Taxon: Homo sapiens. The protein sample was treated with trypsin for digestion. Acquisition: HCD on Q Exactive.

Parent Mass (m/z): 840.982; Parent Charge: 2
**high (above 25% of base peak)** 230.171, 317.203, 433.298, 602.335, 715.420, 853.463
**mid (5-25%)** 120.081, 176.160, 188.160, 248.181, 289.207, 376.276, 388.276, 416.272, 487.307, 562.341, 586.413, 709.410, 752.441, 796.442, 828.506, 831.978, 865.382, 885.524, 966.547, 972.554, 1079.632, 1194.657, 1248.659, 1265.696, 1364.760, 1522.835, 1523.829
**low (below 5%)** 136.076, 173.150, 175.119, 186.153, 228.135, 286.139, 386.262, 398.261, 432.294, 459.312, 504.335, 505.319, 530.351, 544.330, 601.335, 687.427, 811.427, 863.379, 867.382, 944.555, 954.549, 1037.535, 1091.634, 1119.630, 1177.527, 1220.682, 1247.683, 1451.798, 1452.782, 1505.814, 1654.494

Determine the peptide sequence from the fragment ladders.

Neutral mass 1679.949 Da (precursor m/z 840.982, 2+).

y series, reading in from the C-terminus, initial value water plus a proton (19.018):
y1 376.276: +357.258 = K(+229.16)
y2 433.298: +57.022 = G
y3 562.341: +129.043 = E
y4 709.410: +147.069 = F
y5 796.442: +87.032 = S
y6 853.463: +57.021 = G
y7 966.547: +113.084 = L/I
y8 1079.632: +113.085 = L/I
y9 1194.657: +115.025 = D
y10 1265.696: +71.039 = A
y11 1364.760: +99.064 = V
MH+ exceeds the last y ion by 316.20, corresponding to S with the terminal +229.16

With a proton (1.007) as the starting point, the b ladder from the N-terminus reads:
b1 317.203: +316.196 = S with the terminal +229.16
b2 416.272: +99.069 = V
b3 487.307: +71.035 = A
b4 602.335: +115.028 = D
b5 715.420: +113.085 = L/I
b6 828.506: +113.086 = L/I
b7 885.524: +57.018 = G
b8 972.554: +87.030 = S
b9 1119.630: +147.076 = F
b10 1248.659: +129.029 = E
Between the last b ion and the whole peptide (MH+ - H2O): 414.29 = a gap, perhaps G + K(+229.16)

The assignment is [TMT6plex]-SVADLLGSFEGK[TMT6plex], and calculation gives its mass as 1679.950 Da. These steps cannot tell L from I.

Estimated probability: 0.99
Fragment matches:
mz,ion
376.28,y1
433.30,y2
562.34,y3
709.41,y4
796.44,y5
853.46,y6
966.55,y7
1079.63,y8
1194.66,y9
1265.70,y10
1364.76,y11
317.20,b1
416.27,b2
487.31,b3
602.34,b4
715.42,b5
828.51,b6
885.52,b7
972.55,b8
1119.63,b9
1248.66,b10
544.33,y3-H2O
1247.68,y10-H2O
398.26,b2-H2O
954.55,b8-H2O
289.21,a1
388.28,a2
459.31,a3
687.43,a5
1091.63,a9
1220.68,a10
831.98,precursor-H2O^2
286.14,internal VAD
120.08,immonium F
230.17,tag ion